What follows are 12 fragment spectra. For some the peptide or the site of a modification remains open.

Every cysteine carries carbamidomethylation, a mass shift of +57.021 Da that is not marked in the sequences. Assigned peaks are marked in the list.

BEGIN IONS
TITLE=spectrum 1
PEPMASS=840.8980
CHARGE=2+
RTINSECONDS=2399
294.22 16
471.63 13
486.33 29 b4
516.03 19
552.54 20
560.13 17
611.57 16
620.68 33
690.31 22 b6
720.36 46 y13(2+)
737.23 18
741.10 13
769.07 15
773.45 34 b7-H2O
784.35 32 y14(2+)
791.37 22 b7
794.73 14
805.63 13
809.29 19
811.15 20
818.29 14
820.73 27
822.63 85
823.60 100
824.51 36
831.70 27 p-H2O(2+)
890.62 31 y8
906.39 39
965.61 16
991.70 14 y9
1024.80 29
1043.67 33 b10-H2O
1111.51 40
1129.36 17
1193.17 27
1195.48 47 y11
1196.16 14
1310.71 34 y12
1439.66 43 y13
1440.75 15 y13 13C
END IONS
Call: IQEDGFTNGVWGTEK (0.98)
Modifications: none | Monoisotopic mass: 1679.7791 Da | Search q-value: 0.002 | Precursor neutral mass: 1679.781 Da | Stretches of unproven order: G5-F6, N8-K15

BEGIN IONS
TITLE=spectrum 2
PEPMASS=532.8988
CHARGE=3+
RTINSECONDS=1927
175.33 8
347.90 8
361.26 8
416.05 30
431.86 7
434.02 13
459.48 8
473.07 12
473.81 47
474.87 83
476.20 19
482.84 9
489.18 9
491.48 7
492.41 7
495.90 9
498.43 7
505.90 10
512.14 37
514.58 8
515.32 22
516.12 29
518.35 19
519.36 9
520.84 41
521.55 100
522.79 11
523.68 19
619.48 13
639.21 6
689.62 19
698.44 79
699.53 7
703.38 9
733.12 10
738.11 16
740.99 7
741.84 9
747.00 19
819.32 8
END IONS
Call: no confident match
Precursor neutral mass: 1595.675 Da

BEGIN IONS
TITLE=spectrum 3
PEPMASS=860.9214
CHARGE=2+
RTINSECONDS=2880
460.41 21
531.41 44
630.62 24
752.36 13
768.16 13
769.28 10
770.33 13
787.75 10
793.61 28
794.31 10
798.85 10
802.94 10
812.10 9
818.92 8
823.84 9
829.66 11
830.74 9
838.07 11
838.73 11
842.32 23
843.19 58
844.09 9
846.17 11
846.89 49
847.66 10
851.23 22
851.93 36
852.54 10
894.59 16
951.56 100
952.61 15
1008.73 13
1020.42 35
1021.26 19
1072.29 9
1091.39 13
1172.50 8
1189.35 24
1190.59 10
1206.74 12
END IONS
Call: unknown
Precursor neutral mass: 1719.828 Da

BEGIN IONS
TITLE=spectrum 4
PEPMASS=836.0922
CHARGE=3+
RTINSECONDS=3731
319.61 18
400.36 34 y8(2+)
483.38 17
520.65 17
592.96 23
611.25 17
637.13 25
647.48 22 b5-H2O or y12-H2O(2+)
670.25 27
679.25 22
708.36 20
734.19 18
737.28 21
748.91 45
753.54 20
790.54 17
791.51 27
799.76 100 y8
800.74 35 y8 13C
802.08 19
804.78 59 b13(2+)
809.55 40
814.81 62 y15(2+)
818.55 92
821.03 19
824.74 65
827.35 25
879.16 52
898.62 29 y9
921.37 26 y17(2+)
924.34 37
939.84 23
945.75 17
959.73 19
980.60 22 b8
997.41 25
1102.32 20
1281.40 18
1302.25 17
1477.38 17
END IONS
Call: DLSYWDVTSQNWIVPQGTIGVK (0.60) / anything else (0.40)
Precursor neutral mass: 2505.255 Da

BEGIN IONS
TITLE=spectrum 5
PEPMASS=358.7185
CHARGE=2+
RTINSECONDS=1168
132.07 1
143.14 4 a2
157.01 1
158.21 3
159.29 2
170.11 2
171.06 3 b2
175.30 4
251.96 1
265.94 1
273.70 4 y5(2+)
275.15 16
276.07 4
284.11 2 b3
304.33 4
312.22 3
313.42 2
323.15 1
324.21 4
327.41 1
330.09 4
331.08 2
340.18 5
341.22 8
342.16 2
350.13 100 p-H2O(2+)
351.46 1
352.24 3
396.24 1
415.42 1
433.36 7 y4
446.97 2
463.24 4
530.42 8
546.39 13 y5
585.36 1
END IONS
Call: GLLQTGK (0.30) / anything else (0.70)
Precursor neutral mass: 715.422 Da

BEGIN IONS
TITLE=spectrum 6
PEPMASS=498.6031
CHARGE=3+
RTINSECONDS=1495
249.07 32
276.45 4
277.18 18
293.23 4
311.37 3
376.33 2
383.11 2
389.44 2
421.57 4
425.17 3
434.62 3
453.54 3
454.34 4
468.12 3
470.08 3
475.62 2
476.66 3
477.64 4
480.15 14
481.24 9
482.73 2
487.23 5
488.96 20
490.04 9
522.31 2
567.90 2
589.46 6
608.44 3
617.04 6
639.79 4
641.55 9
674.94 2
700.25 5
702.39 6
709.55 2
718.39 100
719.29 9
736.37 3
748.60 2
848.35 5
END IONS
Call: unknown
Precursor neutral mass: 1492.787 Da

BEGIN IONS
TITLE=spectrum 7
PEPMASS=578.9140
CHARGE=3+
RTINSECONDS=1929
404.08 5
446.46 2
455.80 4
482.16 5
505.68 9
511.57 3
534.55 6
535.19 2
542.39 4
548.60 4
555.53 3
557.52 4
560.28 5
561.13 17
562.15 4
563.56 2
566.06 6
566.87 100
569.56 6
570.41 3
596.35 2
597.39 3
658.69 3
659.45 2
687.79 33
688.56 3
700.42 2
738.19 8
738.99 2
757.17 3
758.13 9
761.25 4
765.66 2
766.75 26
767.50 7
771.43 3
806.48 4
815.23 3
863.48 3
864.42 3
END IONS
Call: unassigned
Precursor neutral mass: 1733.720 Da

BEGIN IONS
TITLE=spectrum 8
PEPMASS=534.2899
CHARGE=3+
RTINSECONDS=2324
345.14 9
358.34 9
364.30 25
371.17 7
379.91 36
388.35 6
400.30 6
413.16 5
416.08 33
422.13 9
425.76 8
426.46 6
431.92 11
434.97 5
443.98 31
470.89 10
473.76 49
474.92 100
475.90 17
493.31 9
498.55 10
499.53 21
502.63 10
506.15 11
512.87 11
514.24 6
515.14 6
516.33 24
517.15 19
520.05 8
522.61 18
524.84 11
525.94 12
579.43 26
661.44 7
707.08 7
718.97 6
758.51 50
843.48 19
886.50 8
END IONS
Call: not identified
Precursor neutral mass: 1599.848 Da

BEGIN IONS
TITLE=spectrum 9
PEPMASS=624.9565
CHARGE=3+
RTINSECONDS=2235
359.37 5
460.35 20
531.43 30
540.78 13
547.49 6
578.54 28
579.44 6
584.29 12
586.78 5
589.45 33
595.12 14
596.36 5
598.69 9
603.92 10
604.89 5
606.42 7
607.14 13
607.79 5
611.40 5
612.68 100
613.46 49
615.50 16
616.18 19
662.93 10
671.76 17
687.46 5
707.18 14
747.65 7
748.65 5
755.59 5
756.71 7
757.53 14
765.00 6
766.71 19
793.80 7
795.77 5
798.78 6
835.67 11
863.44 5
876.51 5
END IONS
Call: not identified
Precursor neutral mass: 1871.848 Da

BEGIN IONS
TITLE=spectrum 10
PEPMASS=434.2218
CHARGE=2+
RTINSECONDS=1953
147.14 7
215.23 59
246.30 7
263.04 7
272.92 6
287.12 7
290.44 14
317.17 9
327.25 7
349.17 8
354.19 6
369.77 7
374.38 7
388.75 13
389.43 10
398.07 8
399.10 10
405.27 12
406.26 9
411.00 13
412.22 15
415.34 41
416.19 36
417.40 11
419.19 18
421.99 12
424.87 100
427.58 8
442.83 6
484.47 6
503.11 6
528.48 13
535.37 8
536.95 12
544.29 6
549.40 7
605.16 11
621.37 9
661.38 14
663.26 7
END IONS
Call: no peptide assigned
Precursor neutral mass: 866.429 Da

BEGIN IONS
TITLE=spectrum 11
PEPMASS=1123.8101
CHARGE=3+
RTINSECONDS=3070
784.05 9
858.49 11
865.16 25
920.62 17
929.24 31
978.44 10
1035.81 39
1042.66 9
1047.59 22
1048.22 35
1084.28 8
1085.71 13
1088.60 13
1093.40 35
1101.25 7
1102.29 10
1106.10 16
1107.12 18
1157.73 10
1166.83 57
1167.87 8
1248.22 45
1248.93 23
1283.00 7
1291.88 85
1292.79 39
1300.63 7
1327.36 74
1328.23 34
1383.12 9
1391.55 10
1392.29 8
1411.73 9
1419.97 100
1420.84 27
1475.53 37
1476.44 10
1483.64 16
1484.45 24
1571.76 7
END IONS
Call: no reliable match
Precursor neutral mass: 3368.408 Da

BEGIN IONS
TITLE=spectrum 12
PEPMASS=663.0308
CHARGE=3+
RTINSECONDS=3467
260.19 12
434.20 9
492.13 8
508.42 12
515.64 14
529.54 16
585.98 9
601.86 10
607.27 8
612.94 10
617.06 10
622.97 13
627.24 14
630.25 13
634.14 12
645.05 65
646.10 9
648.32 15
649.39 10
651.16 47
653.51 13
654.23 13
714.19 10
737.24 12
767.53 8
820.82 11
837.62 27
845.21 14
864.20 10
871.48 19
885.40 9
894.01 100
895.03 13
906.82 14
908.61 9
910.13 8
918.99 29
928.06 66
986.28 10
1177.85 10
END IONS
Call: none found
Precursor neutral mass: 1986.071 Da

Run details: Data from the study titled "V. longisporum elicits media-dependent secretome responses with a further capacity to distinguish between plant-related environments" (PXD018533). The material is from Verticillium longisporum. The study compares the secreted proteins (exoproteome) of the vascular plant pathogen Verticillium longisporum grown in different media, including non-plant media, pectin-rich simulated xylem medium and xylem sap extracted from Brassica napus. Pre-grown mycelium was shifted into each medium for four days, and supernatant proteins were analysed by gel-based label-free LC-MS/MS. Supernatant proteins precipitated with TCA/acetone, separated by 12% SDS-PAGE, lanes cut into ten slices, in-gel trypsin digestion; C18 PepMap nano-LC with LTQ Velos Pro MS/MS; Proteome Discoverer Sequest/Mascot search, spectral counting. Recorded for this sample: strain: Vl43; material: culture supernatant (exoproteome); medium: simulated xylem medium; time: 4 days in test medium after 4 days pre-culture. Protease used: trypsin. Measured on LTQ Orbitrap Velos (CID). Fragment tolerance: 0.5 m/z.